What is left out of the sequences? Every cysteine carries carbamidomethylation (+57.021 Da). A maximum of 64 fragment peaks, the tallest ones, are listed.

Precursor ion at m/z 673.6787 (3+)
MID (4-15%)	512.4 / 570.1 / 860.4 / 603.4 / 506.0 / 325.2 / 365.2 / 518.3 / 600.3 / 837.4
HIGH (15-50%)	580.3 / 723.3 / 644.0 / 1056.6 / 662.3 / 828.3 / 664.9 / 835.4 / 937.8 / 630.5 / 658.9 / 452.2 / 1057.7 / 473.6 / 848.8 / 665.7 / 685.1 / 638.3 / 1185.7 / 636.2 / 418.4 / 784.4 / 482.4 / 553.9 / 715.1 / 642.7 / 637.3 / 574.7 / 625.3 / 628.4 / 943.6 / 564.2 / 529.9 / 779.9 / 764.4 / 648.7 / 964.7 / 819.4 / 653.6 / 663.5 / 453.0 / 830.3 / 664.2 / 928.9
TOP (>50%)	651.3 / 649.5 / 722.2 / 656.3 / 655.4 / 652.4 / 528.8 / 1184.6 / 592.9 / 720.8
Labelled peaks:
mz,ion
651.3,y6+
649.5,b12++
722.2,y7+
528.8,b10++
1184.6,b11+
592.9,b11++
720.8,b14++
580.3,y5+
723.3,y7+ iso1
1056.6,b10+
828.3,b16++
835.4,y8+
452.2,y4+
1057.7,b10+ iso1
685.1,b13++
1185.7,b11+ iso1
418.4,y8++
784.4,b15++
482.4,y9++
830.3,b8+
325.2,b4+
365.2,y3+
Top hit: GGPITW[Dioxidation]ADLIQIAAQSAM[Oxidation]K
Assignment confidence: strong, 85%
Not ruled out: other (very weak, 15%)
Modified residues: dioxidation on W6 and oxidation on M18 | Theoretical neutral mass: 2018.0143 Da | Matched intensity: 47% | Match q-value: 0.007 | Protein match: Plant heme peroxidase family profile domain-containing protein (KP509_09G055900, A0A8T2U0F1) | Position in protein: 183-201 | Taxon: Ceratopteris richardii | Neutral mass: 2018.014 Da | Residues whose order the peaks leave open: G1-I4, T5-D8, A17-K19

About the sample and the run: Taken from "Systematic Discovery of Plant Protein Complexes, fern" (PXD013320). Sample source (organism): Ceratopteris richardii. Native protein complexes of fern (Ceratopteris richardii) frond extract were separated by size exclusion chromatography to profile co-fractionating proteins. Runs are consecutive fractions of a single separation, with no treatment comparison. Sample details: run type: fraction series; material: frond extract; extract: native extract, size exclusion chromatography. The digestion used trypsin. Acquired on Orbitrap Fusion. Fragments were measured at unit resolution, so match them within 0.5 m/z.